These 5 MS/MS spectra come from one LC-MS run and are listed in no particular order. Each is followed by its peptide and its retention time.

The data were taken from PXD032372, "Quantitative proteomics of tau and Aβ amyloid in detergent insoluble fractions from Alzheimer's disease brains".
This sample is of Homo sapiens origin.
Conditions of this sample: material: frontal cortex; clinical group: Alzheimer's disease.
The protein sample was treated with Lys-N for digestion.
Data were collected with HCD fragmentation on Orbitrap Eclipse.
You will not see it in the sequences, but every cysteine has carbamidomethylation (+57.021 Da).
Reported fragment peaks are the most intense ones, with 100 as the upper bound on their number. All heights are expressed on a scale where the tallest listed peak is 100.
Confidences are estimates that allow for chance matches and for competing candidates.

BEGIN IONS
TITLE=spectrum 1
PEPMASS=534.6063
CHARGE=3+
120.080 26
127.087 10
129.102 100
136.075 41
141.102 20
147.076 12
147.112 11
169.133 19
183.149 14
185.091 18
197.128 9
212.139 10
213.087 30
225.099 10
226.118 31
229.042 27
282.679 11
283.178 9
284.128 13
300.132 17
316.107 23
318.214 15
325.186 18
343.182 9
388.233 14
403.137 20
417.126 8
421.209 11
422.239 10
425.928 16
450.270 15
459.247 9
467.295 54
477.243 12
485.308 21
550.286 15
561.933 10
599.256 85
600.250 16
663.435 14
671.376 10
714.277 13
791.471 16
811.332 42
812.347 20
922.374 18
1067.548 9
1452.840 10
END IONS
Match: KLPQPVQPDPVSHC (confident)
What each peak is:
316.107: y2
403.137: y3
599.256: y5
300.132: y5^2
714.277: y6
811.332: y7
467.295: b4
282.679: b5^2
791.471: b7
922.374: y8-NH3
450.270: b4-NH3
325.186: int(QPV)
422.239: int(PQPV)
RT (min): 44.9

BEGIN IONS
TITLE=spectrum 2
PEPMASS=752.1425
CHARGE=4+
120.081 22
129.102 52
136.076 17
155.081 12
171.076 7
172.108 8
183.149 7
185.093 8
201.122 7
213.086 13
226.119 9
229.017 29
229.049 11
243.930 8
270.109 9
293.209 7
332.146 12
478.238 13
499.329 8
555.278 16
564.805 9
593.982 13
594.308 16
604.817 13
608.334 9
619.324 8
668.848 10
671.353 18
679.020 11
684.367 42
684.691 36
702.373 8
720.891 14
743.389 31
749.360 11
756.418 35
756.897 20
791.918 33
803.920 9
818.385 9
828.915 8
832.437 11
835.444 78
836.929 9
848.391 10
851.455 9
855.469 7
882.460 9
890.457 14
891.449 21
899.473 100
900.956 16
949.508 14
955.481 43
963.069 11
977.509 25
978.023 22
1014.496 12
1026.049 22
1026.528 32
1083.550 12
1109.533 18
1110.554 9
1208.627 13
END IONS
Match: KEKLEDPDPGVQSAAVNVICELARRNP (confident)
What each peak is:
855.469: y7
564.805: y9^2
671.353: y11^2
720.891: y12^2
756.418: y13^2
791.918: y14^2
835.444: y15^2
899.473: y16^2
977.509: y18^2
1026.049: y19^2
684.367: y19^3
1083.550: y20^2
499.329: b4
743.389: b6
955.481: b8
478.238: b8^2
1109.533: b10
555.278: b10^2
1208.627: b11
604.817: b11^2
668.848: b12^2
213.086: y2-NH3
890.457: y16-H2O^2
155.081: int(PG)
270.109: int(DPG)
RT (min): 83.6

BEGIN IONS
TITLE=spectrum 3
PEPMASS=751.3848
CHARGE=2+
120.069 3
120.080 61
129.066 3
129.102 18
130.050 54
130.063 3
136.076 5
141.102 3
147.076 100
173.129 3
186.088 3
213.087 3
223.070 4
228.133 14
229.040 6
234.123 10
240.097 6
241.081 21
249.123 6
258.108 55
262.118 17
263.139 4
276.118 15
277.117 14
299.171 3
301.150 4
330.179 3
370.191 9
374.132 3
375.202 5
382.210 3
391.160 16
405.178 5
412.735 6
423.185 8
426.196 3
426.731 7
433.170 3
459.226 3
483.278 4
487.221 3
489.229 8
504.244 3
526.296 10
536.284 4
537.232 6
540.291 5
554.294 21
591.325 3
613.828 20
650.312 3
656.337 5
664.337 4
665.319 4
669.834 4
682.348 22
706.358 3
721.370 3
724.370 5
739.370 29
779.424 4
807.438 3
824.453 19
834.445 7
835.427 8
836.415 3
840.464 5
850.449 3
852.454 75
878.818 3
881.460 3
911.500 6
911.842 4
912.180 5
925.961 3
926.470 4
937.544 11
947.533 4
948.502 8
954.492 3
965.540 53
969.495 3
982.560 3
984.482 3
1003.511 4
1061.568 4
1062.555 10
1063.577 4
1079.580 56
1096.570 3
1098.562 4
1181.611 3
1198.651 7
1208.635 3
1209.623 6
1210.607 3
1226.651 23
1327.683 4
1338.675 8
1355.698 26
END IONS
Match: KGDGPVQGIINFEQ (confident)
What each peak is:
147.076: y1
276.118: y2
423.185: y3
537.232: y4
650.312: y5
301.150: b3
554.294: b6
682.348: b7
739.370: b8
370.191: b8^2
852.454: b9
426.731: b9^2
965.540: b10
483.278: b10^2
1079.580: b11
540.291: b11^2
1226.651: b12
613.828: b12^2
1355.698: b13
129.066: y1-H2O
130.050: y1-NH3
258.108: y2-H2O
405.178: y3-H2O
536.284: b6-H2O
664.337: b7-H2O
665.319: b7-NH3
721.370: b8-H2O
834.445: b9-H2O
835.427: b9-NH3
947.533: b10-H2O
948.502: b10-NH3
1061.568: b11-H2O
1062.555: b11-NH3
1208.635: b12-H2O
1209.623: b12-NH3
1338.675: b13-NH3
669.834: b13-NH3^2
526.296: a6
937.544: a10
1198.651: a12
186.088: int(QG)
228.133: int(VQ)
234.123: int(NF-CO)
249.123: int(FE-CO)
262.118: int(NF)
277.117: int(FE)
299.171: int(QGI)
375.202: int(INF)
382.210: int(GPVQ)
391.160: int(NFE)
504.244: int(INFE)
120.080: Imm-F
RT (min): 76.5

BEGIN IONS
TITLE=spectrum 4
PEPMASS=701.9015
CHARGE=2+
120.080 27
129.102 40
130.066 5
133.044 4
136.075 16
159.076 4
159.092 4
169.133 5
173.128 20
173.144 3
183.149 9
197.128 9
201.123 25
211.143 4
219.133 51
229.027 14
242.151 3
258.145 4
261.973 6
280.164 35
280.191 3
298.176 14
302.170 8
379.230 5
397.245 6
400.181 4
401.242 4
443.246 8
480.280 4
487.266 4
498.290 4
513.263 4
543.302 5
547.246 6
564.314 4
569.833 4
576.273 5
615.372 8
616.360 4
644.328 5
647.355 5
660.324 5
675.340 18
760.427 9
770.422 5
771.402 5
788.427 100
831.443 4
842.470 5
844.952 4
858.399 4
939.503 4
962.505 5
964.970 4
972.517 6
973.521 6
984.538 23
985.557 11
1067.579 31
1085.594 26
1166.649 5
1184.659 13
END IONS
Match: KFGNEVIPVTVTV (confident)
What each peak is:
219.133: y2
615.372: y6
576.273: b5
675.340: b6
788.427: b7
443.246: b8^2
984.538: b9
1085.594: b10
543.302: b10^2
1184.659: b11
201.123: y2-H2O
401.242: y4-H2O
770.422: b7-H2O
771.402: b7-NH3
1067.579: b10-H2O
1166.649: b11-H2O
169.133: int(PV-CO)
183.149: int(IP-CO)
197.128: int(PV)
211.143: int(IP)
280.164: int(PVT-H2O)
298.176: int(PVT)
302.170: int(TVT)
397.245: int(PVTV)
400.181: int(GNEV)
498.290: int(PVTVT)
120.080: Imm-F
RT (min): 85.0

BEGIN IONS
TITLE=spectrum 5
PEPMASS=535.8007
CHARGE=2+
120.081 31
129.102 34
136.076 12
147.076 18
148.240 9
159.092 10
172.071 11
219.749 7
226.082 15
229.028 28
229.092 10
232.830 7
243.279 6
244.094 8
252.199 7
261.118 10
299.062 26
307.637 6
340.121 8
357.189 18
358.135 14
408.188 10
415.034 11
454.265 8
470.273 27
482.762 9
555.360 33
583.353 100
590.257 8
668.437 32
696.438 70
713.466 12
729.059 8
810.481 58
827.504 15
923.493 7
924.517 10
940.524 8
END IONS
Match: [+42.0106]-ASRLLLNNGA (confident)
What each peak is:
147.076: y2
261.118: y3
357.189: b3
470.273: b4
583.353: b5
696.438: b6
810.481: b7
924.517: b8
244.094: y3-NH3
358.135: y4-NH3
940.524: y9-NH3
482.762: b9-NH3^2
555.360: a5
172.071: int(NG)
229.092: int(NN)
RT (min): 76.8